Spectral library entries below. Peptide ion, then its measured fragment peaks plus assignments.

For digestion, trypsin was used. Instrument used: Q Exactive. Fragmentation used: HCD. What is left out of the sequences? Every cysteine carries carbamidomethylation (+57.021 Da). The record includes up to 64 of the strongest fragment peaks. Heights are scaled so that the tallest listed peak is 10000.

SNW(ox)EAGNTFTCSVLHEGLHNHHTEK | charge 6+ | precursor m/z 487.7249
1) 185.0559 [3359] "b2-NH3"
2) 186.0919 [4541]
3) 187.1088 [2332] "SV internal"
4) 202.0825 [3982] "b2"
5) 220.0750 [2603] "CS-CO internal"
6) 221.1283 [10000]
7) 239.1141 [6304] "HT internal"
8) 241.0989 [2644]
9) 248.0708 [3025] "CS internal"
10) 251.1505 [7441] "LH internal"
11) 252.1100 [3093] "HN internal"
12) 258.1449 [3899] "y2-H2O"
13) 259.1076 [2290]
14) 262.0856 [2678] "TC internal"
15) 267.1086 [5527] "HE internal"
16) 272.1044 [3066]
17) 275.1255 [4016] "HH internal"
18) 276.1561 [2361] "y2"
19) 300.0991 [2568]
20) 304.1300 [2986] "W(ox)E-CO internal"
21) 306.1181 [2664] "HEG-H2O internal"
22) 314.1101 [2742]
23) 324.1292 [2333] "HEG internal"
24) 329.1279 [5356] "CSV-H2O internal"
25) 332.1244 [8110] "W(ox)E internal"
26) 347.1398 [3401] "CSV internal"
27) 357.1566 [2922]
28) 359.1374 [2815]
29) 371.1597 [2981]
30) 377.2045 [7197] "y3"
31) 380.1947 [3030] "LHE internal"
32) 385.1508 [2527] "W(ox)EA-H2O internal"
33) 387.1304 [4714] "b3-NH3"
34) 389.1681 [2673] "HNH internal"
35) 403.1623 [3240] "W(ox)EA internal"
36) 404.1567 [5190] "b3"
37) 437.2101 [3389]
38) 446.8826 [3755] "y11+++"
39) 484.5774 [2629] "y12+++"
40) 496.2530 [5552] "y4-H2O"
41) 514.2646 [7607] "y4"
42) 516.1739 [3098] "b4-NH3"
43) 533.1918 [2917]
44) 574.2811 [2908]
45) 592.2902 [2808] "y10-H2O++"
46) 592.7826 [2688] "y10-NH3++"
47) 601.2925 [3237] "y10++"
48) 633.3099 [2537] "y5-H2O"
49) 651.3198 [5151] "y5"
50) 653.3105 [2494]
51) 660.8132 [2825] "y11-H2O++"
52) 661.3179 [4297] "y11-H2O++ M+1"
53) 669.8181 [7856] "y11++"
54) 688.3153 [3672]
55) 717.8546 [2522] "y12-NH3++"
56) 726.3594 [5078] "y12++"
57) 765.3651 [4463] "y6"
58) 797.3851 [2949]
59) 819.4166 [3086] "y14++"
60) 825.3804 [3042]
61) 902.4175 [2844] "y7"
62) 1055.4910 [2277]
63) 1072.5305 [4121] "y9"
64) 1201.5737 [3228] "y10"
Confidence: 0.90